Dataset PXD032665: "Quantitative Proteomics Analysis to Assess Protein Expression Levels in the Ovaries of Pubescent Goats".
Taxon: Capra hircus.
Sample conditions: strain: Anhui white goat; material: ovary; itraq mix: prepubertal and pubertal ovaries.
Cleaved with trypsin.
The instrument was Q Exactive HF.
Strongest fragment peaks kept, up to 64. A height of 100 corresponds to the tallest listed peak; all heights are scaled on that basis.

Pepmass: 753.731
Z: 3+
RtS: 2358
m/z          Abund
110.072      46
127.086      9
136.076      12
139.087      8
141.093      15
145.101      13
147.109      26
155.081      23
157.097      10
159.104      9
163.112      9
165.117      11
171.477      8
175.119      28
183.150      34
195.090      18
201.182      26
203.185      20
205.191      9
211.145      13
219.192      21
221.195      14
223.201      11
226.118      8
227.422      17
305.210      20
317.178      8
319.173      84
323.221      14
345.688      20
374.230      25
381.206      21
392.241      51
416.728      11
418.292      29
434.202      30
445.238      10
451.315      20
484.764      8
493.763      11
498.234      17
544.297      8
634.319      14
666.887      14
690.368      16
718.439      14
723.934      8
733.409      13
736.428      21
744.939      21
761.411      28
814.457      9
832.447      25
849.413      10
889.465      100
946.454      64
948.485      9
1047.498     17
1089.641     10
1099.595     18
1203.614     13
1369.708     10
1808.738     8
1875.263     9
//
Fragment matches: 175.119 y1, 319.173 y3, 434.202 y4, 634.319 y6, 849.413 y8, 946.454 y9, 1047.498 y10, 392.241 b1, 690.368 b5, 761.411 b6, 832.447 b7, 889.465 b8, 1099.595 b10, 226.118 int. AGP
Likeliest peptide: (itraq8)-SPSGGAAGPLLTPSQSLDGSR (0.99)
Molecular formula: C88[13C]7H159N28[15N]O34
Explained intensity: 39%
Backbone bonds with an ion: 13 of 20
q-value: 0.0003
Observed mass: 2258.171 Da
Residues the ladder does not order: P2-G5, P9-L10, S14-Q15, S16-L17, G19-S20